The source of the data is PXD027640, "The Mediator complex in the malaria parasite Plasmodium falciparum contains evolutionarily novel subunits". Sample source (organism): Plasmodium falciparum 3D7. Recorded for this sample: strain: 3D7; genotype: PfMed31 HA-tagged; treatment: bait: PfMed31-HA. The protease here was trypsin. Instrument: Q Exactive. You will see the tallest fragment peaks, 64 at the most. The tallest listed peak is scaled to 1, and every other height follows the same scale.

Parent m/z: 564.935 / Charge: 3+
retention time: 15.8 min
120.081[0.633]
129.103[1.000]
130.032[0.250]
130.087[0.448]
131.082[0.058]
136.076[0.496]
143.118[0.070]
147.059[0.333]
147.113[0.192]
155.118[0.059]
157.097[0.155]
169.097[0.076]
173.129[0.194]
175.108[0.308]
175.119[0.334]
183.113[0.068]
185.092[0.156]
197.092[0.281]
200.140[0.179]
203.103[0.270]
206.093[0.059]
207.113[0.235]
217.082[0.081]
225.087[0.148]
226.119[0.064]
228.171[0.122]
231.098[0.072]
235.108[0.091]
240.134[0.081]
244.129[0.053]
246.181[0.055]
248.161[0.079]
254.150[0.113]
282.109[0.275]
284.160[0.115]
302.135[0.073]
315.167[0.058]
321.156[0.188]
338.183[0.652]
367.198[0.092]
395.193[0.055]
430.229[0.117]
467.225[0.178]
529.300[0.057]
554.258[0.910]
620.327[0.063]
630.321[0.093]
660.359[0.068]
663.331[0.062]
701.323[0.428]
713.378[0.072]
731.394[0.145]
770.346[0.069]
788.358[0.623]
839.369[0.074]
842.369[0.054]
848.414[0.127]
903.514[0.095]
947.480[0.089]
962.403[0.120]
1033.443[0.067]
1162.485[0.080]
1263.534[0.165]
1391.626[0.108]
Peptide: TTVKTEAC(+71.04)SFSEYR
How sure: 90%
Modified residues: propionamide on C8 | Formula: C72H113N19O26S | Theoretical neutral mass: 1691.7825 Da | Cleavages seen: 12 of 13 | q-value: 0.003 | Protein match: 60S ribosomal protein L24, putative (PF3D7_1309100, Q8IEM3) | Residues: 6-19 | Residues whose order the peaks leave open: none
Annotation: imm. F = 120.08 | imm. Y = 136.08 | a2+ = 175.11 | y1+ = 175.12 | b2-H2O+ = 185.09 | b2+ = 203.10 | SF-CO internal = 207.11 | SE internal = 217.08 | VK internal = 228.17 | TE internal = 231.10 | SF internal = 235.11 | b3-H2O+ = 284.16 | TEA internal = 302.14 | y2-NH3+ = 321.16 | y2+ = 338.18 | KTEA internal = 430.23 | y3+ = 467.23 | y4+ = 554.26 | b6+ = 660.36 | y5+ = 701.32 | b7-H2O+ = 713.38 | b7+ = 731.39 | y6-H2O+ = 770.35 | y6+ = 788.36 | y7+ = 962.40 | y8+ = 1033.44 | y9+ = 1162.49 | y10+ = 1263.53 | y11+ = 1391.63